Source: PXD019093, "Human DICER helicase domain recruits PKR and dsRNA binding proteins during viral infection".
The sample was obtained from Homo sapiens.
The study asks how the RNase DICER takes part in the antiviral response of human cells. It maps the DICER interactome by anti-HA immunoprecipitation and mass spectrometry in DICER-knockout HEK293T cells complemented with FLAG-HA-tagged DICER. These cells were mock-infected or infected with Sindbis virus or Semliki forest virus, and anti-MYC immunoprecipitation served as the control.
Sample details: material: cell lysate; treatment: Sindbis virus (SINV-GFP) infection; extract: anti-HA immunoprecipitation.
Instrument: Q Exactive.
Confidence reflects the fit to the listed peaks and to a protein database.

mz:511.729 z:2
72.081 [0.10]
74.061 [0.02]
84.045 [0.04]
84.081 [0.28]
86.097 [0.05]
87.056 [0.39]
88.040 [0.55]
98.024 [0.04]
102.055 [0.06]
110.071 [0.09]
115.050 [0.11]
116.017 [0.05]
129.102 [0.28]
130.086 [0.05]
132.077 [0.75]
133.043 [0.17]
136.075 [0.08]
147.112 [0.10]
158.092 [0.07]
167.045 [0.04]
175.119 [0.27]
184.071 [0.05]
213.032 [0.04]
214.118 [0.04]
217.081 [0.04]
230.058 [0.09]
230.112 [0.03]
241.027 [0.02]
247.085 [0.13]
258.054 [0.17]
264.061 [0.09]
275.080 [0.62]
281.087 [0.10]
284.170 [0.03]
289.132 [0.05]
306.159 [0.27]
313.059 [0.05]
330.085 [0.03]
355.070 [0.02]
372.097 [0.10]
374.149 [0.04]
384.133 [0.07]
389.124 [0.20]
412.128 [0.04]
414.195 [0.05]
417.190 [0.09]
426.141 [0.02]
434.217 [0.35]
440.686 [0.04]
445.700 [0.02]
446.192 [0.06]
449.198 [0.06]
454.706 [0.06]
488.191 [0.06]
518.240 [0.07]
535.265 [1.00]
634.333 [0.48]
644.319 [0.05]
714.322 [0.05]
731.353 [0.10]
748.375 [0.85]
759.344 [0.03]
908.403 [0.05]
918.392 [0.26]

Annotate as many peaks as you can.
175.119: y1 +R; 306.159: y2 +M; 434.217: y3 +Q; 535.265: y4 +T; 634.333: y5 +V; 748.375: y6 +N; 908.403: y7 +C[+57.0215]; 454.706: y7++; 275.080: b2 +NC[+57.0215]; 389.124: b3 +N; 488.191: b4 +V; 158.092: y1-NH3; 289.132: y2-NH3; 417.190: y3-NH3; 518.240: y4-NH3; 731.353: y6-NH3; 445.700: y7-H2O++; 446.192: y7-NH3++; 258.054: b2-NH3; 372.097: b3-NH3; 87.056: a1; 247.085: a2; 214.118: int(NV); 230.112: int(TQ); 374.149: int(C[+57.0215]NV); 72.081: imm V; 74.061: imm T; 84.045: imm Q-NH3; 133.043: imm C(cam)

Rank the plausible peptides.
NC[+57.0215]NVTQMR
Match confidence: 99%

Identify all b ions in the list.
b2, b3 and b4.

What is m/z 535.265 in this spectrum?
m/z 535.265 is identified as y4, representing the last 4 residues (TQMR), charge 1+.

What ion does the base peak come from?
The ion y4 accounts for m/z 535.265: the last 4 residues (TQMR), charge 1+.

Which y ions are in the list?
y1, y2, y3, y4, y5, y6 and y7.